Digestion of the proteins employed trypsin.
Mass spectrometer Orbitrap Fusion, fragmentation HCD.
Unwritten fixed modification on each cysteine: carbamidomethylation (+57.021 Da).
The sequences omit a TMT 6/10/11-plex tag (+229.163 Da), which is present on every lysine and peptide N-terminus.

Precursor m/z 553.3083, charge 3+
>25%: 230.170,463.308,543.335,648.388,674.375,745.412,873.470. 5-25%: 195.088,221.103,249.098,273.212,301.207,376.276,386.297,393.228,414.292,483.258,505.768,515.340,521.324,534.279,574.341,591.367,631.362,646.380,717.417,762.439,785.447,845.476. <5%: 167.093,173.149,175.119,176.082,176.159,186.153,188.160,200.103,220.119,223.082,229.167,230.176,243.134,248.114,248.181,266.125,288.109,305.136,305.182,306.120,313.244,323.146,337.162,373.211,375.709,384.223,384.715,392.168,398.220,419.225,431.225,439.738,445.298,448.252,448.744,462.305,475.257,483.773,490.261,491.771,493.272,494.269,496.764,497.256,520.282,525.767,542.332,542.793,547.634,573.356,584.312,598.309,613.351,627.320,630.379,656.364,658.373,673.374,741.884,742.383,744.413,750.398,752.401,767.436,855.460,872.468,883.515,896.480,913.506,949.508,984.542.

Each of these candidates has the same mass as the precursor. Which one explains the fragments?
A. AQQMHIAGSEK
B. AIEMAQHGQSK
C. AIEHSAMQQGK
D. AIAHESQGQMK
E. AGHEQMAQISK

Option B. b and y ion matches: 2 for A, 17 for B, 6 for C, 4 for D and 5 for E.

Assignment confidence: 0.99
Peak assignments: 167.093 [internal HG-CO] | 195.088 [internal HG] | 200.103 [internal AQ] | 230.170 [tag ion] | 243.134 [internal IE] | 266.125 [internal QH] | 273.212 [a1] | 301.207 [b1] | 323.146 [internal QHG] | 337.162 [internal AQH] | 376.276 [y1] | 384.223 [y5-H2O²⁺] | 384.715 [y5-NH3²⁺] | 386.297 [a2] | 393.228 [y5²⁺] | 414.292 [b2] | 445.298 [y2-H2O] | 448.252 [y6-H2O²⁺] | 448.744 [y6-NH3²⁺] | 463.308 [y2] | 483.773 [y7-H2O²⁺] | 496.764 [b7-H2O²⁺] | 497.256 [b7-NH3²⁺] | 505.768 [b7²⁺] | 515.340 [a3] | 525.767 [b8-NH3²⁺] | 534.279 [b8²⁺] | 543.335 [b3] | 547.634 [parent-NH3³⁺] | 573.356 [y3-H2O] | 574.341 [y3-NH3] | 591.367 [y3] | 598.309 [b9²⁺] | 630.379 [y4-H2O] | 631.362 [y4-NH3] | 646.380 [a4] | 648.388 [y4] | 656.364 [b4-H2O] | 674.375 [b4] | 717.417 [a5] | 745.412 [b5] | 767.436 [y5-H2O] | 785.447 [y5] | 845.476 [a6] | 855.460 [b6-H2O] | 873.470 [b6] | 896.480 [y6-NH3] | 913.506 [y6] | 984.542 [y7]